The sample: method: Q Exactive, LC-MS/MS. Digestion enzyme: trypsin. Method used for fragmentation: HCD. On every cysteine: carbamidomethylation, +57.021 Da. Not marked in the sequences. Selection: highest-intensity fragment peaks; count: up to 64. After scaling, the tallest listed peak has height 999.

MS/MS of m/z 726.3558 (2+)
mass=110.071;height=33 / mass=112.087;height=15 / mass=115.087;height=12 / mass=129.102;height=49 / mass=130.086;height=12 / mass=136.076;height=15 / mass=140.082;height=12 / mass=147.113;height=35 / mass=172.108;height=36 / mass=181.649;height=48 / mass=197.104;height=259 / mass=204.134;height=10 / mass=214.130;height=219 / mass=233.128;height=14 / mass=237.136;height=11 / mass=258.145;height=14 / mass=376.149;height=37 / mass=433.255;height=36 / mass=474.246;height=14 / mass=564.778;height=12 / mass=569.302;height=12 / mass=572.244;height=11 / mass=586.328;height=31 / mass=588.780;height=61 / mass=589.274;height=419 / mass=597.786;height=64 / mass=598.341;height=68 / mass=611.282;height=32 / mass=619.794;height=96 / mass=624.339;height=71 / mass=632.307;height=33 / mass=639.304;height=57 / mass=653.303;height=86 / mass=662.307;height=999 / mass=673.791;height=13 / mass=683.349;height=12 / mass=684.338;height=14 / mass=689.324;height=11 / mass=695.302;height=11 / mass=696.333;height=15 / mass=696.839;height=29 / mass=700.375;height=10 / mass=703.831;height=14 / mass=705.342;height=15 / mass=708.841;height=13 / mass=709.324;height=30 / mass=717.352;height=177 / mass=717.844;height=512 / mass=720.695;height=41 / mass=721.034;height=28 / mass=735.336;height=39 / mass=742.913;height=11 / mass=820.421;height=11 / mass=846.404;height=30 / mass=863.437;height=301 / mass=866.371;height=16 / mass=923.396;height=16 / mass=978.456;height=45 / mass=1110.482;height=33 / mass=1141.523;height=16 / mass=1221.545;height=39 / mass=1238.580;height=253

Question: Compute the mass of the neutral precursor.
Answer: Applying (m/z − 1.00728) × 2 yields 1450.697 Da.

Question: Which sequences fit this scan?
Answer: GRPYDYNGPREK
Match probability: 99%

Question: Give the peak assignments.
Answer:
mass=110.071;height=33 [?] / mass=112.087;height=15 [Imm-R-NH3] / mass=115.087;height=12 [?] / mass=129.102;height=49 [y1-H2O] / mass=130.086;height=12 [y1-NH3] / mass=136.076;height=15 [Imm-Y] / mass=140.082;height=12 [?] / mass=147.113;height=35 [y1] / mass=172.108;height=36 [?] / mass=181.649;height=48 [?] / mass=197.104;height=259 [b2-NH3] / mass=204.134;height=10 [?] / mass=214.130;height=219 [b2] / mass=233.128;height=14 [?] / mass=237.136;height=11 [?] / mass=258.145;height=14 [y2-H2O] / mass=376.149;height=37 [internal-PYD] / mass=433.255;height=36 [?] / mass=474.246;height=14 [b4] / mass=564.778;height=12 [?] / mass=569.302;height=12 [y5-NH3] / mass=572.244;height=11 [b5-NH3] / mass=586.328;height=31 [y5] / mass=588.780;height=61 [b10++] / mass=589.274;height=419 [b5] / mass=597.786;height=64 [?] / mass=598.341;height=68 [?] / mass=611.282;height=32 [y10-NH3++] / mass=619.794;height=96 [y10++] / mass=624.339;height=71 [?] / mass=632.307;height=33 [?] / mass=639.304;height=57 [?] / mass=653.303;height=86 [b11++] / mass=662.307;height=999 [?] / mass=673.791;height=13 [?] / mass=683.349;height=12 [y6-NH3] / mass=684.338;height=14 [?] / mass=689.324;height=11 [y11-NH3++] / mass=695.302;height=11 [?] / mass=696.333;height=15 [?] / mass=696.839;height=29 [?] / mass=700.375;height=10 [y6] / mass=703.831;height=14 [?] / mass=705.342;height=15 [?] / mass=708.841;height=13 [?] / mass=709.324;height=30 [?] / mass=717.352;height=177 [parent-H2O++] / mass=717.844;height=512 [parent-NH3++] / mass=720.695;height=41 [?] / mass=721.034;height=28 [?] / mass=735.336;height=39 [?] / mass=742.913;height=11 [?] / mass=820.421;height=11 [?] / mass=846.404;height=30 [y7-NH3] / mass=863.437;height=301 [y7] / mass=866.371;height=16 [b7] / mass=923.396;height=16 [b8] / mass=978.456;height=45 [y8] / mass=1110.482;height=33 [?] / mass=1141.523;height=16 [y9] / mass=1221.545;height=39 [y10-NH3] / mass=1238.580;height=253 [y10]

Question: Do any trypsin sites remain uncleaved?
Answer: 1, namely after R10.